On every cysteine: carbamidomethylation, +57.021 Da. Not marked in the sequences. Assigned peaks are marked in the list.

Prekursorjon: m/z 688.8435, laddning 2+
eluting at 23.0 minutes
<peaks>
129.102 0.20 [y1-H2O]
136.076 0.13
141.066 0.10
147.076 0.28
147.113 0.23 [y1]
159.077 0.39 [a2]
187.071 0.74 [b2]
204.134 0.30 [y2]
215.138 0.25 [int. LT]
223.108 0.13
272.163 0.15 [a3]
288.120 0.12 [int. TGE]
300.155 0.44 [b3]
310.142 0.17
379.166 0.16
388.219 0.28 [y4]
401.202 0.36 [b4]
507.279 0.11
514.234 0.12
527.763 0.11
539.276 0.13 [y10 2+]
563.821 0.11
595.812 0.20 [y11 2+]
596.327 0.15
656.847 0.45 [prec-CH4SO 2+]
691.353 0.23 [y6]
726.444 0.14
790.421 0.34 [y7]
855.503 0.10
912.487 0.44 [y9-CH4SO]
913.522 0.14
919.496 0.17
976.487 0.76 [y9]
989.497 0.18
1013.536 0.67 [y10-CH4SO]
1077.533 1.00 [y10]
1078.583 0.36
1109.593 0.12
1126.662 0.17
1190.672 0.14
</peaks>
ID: GELTGEVRM[+15.9949]PSGK (prob. 50%); alternatively GEITGEVRM[+15.9949]PSGK (prob. 50%)

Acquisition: Source organism: Homo sapiens. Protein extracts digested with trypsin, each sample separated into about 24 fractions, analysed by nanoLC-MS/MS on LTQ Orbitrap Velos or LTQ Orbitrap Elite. The proteins were cleaved with trypsin. Fragmentation | HCD.